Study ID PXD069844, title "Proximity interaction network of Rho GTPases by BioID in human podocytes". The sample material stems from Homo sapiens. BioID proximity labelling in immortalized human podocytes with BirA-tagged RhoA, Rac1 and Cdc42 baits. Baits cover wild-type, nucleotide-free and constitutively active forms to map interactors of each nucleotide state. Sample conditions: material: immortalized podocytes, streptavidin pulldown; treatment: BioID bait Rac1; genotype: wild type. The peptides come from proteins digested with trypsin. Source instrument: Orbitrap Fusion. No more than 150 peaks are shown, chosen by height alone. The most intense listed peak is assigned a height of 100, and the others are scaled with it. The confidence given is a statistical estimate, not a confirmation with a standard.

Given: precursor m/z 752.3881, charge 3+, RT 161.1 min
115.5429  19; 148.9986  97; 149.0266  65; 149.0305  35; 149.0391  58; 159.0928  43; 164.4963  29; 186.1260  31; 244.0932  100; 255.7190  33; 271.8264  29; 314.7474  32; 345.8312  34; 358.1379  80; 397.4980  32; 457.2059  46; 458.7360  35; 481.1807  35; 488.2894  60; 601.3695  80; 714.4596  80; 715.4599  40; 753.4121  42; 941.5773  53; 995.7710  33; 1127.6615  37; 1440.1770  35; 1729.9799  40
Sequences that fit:
  DQNVLSPVNC(cm)WNLLLNQVK: 0.90
Monoisotopic mass: 2254.1416 Da | Share of listed intensity explained: 46% | Observed mass: 2254.142 Da | Stretches of unproven order: D1-Q2, L5-C10, N12-L13, N16-K19
Identified fragments: 159.09 is imm. W | 244.09 is b2 | 358.14 is b3 | 457.21 is b4 | 488.29 is y4 | 601.37 is y5 | 714.46 is y6 | 715.46 is y6 iso1 | 941.58 is y8 | 1127.66 is y9